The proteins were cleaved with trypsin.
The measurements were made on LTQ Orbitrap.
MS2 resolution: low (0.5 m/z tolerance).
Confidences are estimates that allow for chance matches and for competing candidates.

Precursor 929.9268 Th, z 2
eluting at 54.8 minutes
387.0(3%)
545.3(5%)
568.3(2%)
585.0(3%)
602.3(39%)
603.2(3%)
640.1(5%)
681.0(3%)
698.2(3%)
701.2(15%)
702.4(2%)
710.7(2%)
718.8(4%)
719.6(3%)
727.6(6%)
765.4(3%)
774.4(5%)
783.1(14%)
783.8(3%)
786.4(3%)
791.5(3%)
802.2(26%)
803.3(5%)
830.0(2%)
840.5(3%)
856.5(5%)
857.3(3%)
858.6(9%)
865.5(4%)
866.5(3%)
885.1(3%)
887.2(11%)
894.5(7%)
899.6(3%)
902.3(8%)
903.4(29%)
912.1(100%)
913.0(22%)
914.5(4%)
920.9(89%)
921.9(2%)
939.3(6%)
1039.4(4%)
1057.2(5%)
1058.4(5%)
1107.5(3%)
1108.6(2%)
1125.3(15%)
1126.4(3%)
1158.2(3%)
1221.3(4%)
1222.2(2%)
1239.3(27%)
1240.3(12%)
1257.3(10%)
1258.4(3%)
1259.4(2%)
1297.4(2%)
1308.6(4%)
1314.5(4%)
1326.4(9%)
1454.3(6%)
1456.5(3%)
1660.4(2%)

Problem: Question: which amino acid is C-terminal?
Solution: Arginine, i.e. R.

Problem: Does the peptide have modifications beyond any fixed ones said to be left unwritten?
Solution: Reportable modification: yes; carbamidomethylation on C12 and a heavy SILAC label on R15.

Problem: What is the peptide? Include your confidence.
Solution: EFQQSNWHTVGC[Carbamidomethyl]GFR[Label:13C(6)]
Confidence: very strong

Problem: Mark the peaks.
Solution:
- 387.0: b3-H2O
- 585.0: y5-NH3
- 602.3: y5
- 603.2: y5 13C
- 701.2: y6
- 802.2: y7
- 803.3: y7 13C
- 902.3: b7-H2O
- 920.9: p-H2O 2+
- 939.3: y8
- 1057.2: b8
- 1058.4: b8 13C
- 1125.3: y9
- 1126.4: y9 13C
- 1158.2: b9
- 1239.3: y10 or b10-H2O
- 1257.3: b10
- 1258.4: b10 13C
- 1297.4: b11-NH3
- 1314.5: b11
- 1326.4: y11
- 1456.5: b12-H2O